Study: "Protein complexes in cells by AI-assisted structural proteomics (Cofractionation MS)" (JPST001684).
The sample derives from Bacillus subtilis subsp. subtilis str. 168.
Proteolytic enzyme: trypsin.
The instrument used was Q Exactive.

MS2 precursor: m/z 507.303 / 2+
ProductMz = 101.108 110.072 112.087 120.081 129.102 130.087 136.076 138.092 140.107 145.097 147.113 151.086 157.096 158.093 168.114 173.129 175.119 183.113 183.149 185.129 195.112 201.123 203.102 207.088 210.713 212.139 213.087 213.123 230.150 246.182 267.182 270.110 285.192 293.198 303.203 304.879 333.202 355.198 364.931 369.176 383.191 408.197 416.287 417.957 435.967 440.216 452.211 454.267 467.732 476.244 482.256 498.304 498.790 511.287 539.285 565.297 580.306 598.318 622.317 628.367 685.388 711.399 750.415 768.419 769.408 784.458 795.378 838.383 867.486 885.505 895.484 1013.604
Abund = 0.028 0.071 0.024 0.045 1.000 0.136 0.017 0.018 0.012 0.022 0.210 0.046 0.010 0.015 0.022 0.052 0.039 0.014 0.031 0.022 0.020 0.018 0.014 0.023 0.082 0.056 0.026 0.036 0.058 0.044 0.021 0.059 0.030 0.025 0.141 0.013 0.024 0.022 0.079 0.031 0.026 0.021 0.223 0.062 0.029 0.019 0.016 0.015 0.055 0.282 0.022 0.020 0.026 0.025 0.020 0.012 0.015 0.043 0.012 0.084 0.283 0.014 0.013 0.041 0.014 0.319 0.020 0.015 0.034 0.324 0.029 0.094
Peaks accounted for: {"y1": 147.113, "y2": 246.182, "y3": 303.203, "y4": 416.287, "y6": 628.367, "y7": 685.388, "y8": 784.458, "y9": 885.505, "b2": 230.150, "b6": 598.318, "b7": 711.399, "b8": 768.419, "b9": 867.486, "y1-18": 129.102, "y1-17": 130.087, "y3-18": 285.192, "b2-18": 212.139, "b2-17": 213.123, "b6-18": 580.306, "b8-18": 750.415, "a1": 101.108, "prec-17^2": 498.790, "prec": 1013.604, "internal VG": 157.096, "internal TV-28": 173.129, "internal TV-18": 183.113, "internal TV": 201.123, "internal PD": 213.087, "internal GPD": 270.110, "internal TVGP": 355.198, "internal VGPD": 369.176, "internal GPDI": 383.191}
Suggested sequence: KTVGPDIGVK, probability 99%
Molecular formula: C45H80N12O14
Calculated monoisotopic mass: 1012.5917 Da
Bond coverage: 8 of 9
Organism: Bacillus subtilis
Precursor neutral mass: 1012.591 Da
Residues whose order the peaks leave open: P5-D6